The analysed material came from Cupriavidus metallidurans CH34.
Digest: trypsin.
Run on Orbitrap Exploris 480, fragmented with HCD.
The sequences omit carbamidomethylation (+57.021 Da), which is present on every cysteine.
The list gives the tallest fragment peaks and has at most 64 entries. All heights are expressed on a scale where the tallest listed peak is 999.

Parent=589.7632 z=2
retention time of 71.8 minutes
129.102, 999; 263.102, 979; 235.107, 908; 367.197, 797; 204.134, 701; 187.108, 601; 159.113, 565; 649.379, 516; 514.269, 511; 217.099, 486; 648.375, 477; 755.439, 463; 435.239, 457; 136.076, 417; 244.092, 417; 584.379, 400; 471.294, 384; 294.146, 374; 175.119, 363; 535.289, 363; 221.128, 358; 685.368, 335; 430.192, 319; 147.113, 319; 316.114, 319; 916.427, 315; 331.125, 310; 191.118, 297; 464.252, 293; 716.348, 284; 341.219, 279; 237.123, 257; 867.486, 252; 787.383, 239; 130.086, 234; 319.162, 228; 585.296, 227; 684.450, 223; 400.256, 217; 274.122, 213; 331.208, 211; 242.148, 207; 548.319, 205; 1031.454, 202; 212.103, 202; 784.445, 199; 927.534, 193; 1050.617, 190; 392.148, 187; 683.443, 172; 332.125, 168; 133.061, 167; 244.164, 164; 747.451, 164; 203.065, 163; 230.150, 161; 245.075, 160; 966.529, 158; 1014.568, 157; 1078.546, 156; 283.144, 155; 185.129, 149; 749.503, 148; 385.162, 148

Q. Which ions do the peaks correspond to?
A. 147.113 is y1 +K, 204.134 is y2 +G, 367.197 is y3 +Y, 514.269 is y4 +F, 585.296 is y5 +A, 716.348 is y6 +M, 787.383 is y7 +A, 916.427 is y8 +E, 1031.454 is y9 +D, 263.102 is b2 +FD, 392.148 is b3 +E, 129.102 is y1-18, 130.086 is y1-17, 187.108 is y2-17, 235.107 is a2, 274.122 is int. AMA, 316.114 is int. DEA, 136.076 is imm Y

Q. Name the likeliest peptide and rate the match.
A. {"FDEAMAFYGK": "99%"}
Likely also present: VSDQVIAGLM[Oxidation]K/2 at m/z 588.82, with 430.192 is b4, 464.252 is y4, 535.289 is y5, 648.375 is y6